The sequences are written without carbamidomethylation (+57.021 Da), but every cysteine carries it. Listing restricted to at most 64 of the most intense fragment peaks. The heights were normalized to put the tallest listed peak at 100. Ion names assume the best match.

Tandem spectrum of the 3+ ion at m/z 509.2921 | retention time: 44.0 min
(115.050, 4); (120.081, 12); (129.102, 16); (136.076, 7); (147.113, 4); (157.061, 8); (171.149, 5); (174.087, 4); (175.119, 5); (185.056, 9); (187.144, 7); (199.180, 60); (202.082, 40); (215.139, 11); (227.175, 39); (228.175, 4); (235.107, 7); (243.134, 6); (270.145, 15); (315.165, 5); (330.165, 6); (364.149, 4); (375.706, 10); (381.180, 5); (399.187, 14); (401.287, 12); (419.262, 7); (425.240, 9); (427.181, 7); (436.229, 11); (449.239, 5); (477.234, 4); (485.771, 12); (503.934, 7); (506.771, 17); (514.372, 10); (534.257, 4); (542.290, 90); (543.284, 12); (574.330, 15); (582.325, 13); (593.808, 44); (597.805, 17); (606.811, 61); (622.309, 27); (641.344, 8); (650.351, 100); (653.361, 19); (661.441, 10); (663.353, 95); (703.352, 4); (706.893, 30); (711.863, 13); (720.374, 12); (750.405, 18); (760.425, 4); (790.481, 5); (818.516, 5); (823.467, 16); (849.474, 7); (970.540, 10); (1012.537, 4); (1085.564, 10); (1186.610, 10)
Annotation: 147.113: y1 +K; 419.262: y4 +SGK; 582.325: y5 +Y; 653.361: y6 +A; 823.467: y8 +GL; 970.540: y9 +F; 485.771: y9++; 1085.564: y10 +D; 543.284: y10++; 1186.610: y11 +T; 593.808: y11++; 650.351: y12++ +I; 706.893: y13++ +L; 227.175: b2 +IL; 760.425: b7; 129.102: y1-H2O; 641.344: y12-H2O++; 199.180: a2; 330.165: internal-ITD; 364.149: internal-TDF; 477.234: internal-ITDF; 120.081: imm. F; 136.076: imm. Y
Possible identities:
#1 ILITDFGLAYSGKK - 99%
Mods: none
Formula: C72H116N16O20
Calculated mass: 1524.8552 Da
Share of listed intensity explained: 42%
Bonds covered: 11 of 13
Measured neutral mass: 1524.854 Da

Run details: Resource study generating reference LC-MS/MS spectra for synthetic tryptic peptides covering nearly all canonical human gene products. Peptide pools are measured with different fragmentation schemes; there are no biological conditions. The sample: run type: standard. Note that fragmentation was by HCD. The peptides are synthetic standards.